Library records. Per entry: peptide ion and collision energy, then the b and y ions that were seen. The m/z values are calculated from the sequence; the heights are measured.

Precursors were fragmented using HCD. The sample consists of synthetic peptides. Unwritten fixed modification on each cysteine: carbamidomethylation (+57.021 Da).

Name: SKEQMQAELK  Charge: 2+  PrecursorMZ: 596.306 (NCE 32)
147.113=38 <y1>
216.134=52 <b2>
260.197=45 <y2>
345.177=27 <b3>
389.239=9 <y3>
460.277=18 <y4>
473.235=5 <b4>
552.790=19 <y9^2>
588.335=12 <y5>
604.276=4 <b5>
719.376=37 <y6>
803.372=8 <b7>
847.434=37 <y7>
932.414=22 <b8>
976.477=100 <y8>
1045.498=6 <b9>

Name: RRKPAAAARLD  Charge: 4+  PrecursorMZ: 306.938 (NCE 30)
134.045=7 <y1>
157.108=3 <b2^2>
221.156=17 <b3^2>
227.482=2 <b6^3>
247.129=8 <y2>
269.682=3 <b4^2>
305.201=33 <b5^2>
313.210=3 <b2>
326.874=32 <b9^3>
340.719=33 <b6^2>
376.238=14 <b7^2>
403.230=27 <y3>
411.756=8 <b8^2>
474.267=100 <y4>
538.357=2 <b4>
545.304=58 <y5>
609.394=3 <b5>
616.341=7 <y6>

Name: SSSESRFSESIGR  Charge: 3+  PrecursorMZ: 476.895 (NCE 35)
175.071=16 <b2>
175.119=42 <y1>
232.140=11 <y2>
345.224=6 <y3>
432.257=17 <y4>
476.254=33 <y8^2>
519.770=46 <y9^2>
561.299=7 <y5>
584.291=24 <y10^2>
627.807=100 <y11^2>
648.331=4 <y6>
671.323=29 <y12^2>
795.400=6 <y7>

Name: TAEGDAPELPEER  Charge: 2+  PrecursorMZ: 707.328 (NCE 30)
173.092=24 <b2>
175.119=4 <y1>
302.135=9 <b3>
304.162=3 <y2>
359.156=3 <b4>
435.222=10 <y7^2>
470.740=4 <y8^2>
474.183=9 <b5>
530.257=38 <y4>
545.220=12 <b6>
621.286=6 <y11^2>
643.341=9 <y5>
772.384=4 <y6>
869.436=100 <y7>
884.400=8 <b9>
940.473=25 <y8>
1055.500=7 <y9>
1112.522=25 <y10>
1241.564=10 <y11>

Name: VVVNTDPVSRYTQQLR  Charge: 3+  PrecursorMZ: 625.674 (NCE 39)
175.119=13 <y1>
199.144=21 <b2>
288.203=2 <y2>
298.213=1 <b3>
416.262=1 <y3>
526.286=2 <y8^2>
544.320=1 <y4>
575.820=2 <y9^2>
615.828=9 <b11^2>
624.346=100 <y10^2>
645.368=3 <y5>
681.860=2 <y11^2>
732.384=5 <y12^2>
789.405=14 <y13^2>
808.431=7 <y6>
838.939=21 <y14^2>
888.474=2 <y15^2>
1230.648=7 <b11>

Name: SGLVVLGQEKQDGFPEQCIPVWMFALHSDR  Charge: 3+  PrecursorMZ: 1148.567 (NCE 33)
145.061=1 <b2>
175.119=17 <y1>
258.145=56 <b3>
290.146=3 <y2>
357.213=55 <b4>
377.178=14 <y3>
456.282=35 <b5>
514.237=24 <y4>
569.366=10 <b6>
581.777=5 <y9^2>
627.321=11 <y5>
679.837=18 <y11^2>
698.358=16 <y6>
754.446=3 <b8>
845.426=26 <y7>
883.488=6 <b9>
976.467=19 <y8>
986.975=4 <b18^2>
993.472=5 <y16^2>
1139.642=3 <b11>
1162.546=21 <y9>
1254.669=5 <b12>
1261.615=6 <y10>
1358.667=100 <y11>
1458.759=20 <b14>
1471.751=6 <y12>
1631.782=8 <y13>
1985.936=3 <y16>

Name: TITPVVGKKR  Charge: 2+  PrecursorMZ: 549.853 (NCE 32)
175.119=12 <y1>
215.139=47 <b2>
316.187=15 <b3>
343.737=4 <y6^2>
392.264=59 <y7^2>
442.787=52 <y8^2>
488.330=18 <y4>
587.399=25 <y5>
686.467=15 <y6>
783.520=100 <y7>
884.568=49 <y8>

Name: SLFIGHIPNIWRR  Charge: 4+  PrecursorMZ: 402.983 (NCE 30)
175.119=11 <y1>
201.123=10 <b2>
315.695=1 <y4^2>
364.546=11 <y8^3>
372.717=1 <y5^2>
383.553=16 <y9^3>
421.243=46 <y6^2>
421.247=46 <y10^3>
470.270=5 <y11^3>
477.785=23 <y7^2>
546.315=9 <y8^2>
546.814=6 <b10^2>
574.825=100 <y9^2>
631.367=16 <y10^2>
704.902=1 <y11^2>
841.479=12 <y6>

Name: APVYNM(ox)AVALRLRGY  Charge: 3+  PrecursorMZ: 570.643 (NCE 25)
169.097=28 <b2>
182.081=35 <y1>
239.103=2 <y2>
268.166=16 <b3>
424.759=2 <y7^2>
431.229=5 <b4>
474.293=1 <y8^2>
509.811=4 <y9^2>
583.329=6 <y10^2>
640.351=36 <y11^2>
721.882=100 <y12^2>
771.417=77 <y13^2>
819.943=12 <y14^2>